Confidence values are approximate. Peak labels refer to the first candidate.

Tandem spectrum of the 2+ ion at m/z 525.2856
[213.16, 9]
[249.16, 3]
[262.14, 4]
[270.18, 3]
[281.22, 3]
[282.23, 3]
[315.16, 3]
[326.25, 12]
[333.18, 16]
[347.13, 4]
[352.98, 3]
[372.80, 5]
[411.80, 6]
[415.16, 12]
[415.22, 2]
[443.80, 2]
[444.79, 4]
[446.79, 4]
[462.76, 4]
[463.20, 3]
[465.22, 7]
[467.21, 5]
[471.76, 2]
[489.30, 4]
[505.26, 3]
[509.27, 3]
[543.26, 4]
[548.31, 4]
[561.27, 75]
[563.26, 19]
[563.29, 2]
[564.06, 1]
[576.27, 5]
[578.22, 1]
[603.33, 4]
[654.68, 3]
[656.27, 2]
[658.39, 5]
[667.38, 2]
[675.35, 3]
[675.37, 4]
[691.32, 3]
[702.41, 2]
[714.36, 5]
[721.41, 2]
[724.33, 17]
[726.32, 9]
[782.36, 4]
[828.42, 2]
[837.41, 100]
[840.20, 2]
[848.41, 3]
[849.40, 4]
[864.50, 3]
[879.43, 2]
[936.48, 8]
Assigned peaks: 837.41 (y7); 561.27 (y5); 724.33 (y6); 333.18 (y3); 415.16 (internal PMAD); 326.25 (b3); 213.16 (b2); 936.48 (y8); 543.26 (y5-18); 262.14 (y2); 463.20 (internal YPMA); 315.16 (y3-18)
Leading candidate: LVLYPMADK
Confidence: 0.99
Elemental formula: C49H80N10O13S | Calculated monoisotopic mass: 1048.5627 Da | Matched intensity: 61% | Backbone bonds with an ion: 6 of 8 | Protein: Membrane protein insertase YidC (yidC, B8H1E8) | Protein's organism: Caulobacter vibrioides | Residues the ladder does not order: P5-M6, D8-K9

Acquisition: Sample species: Caulobacter vibrioides NA1000. Sample details: strain: NA1000; medium: PYE. Protein digestion was performed with trypsin. Acquisition instrument: timsTOF Pro.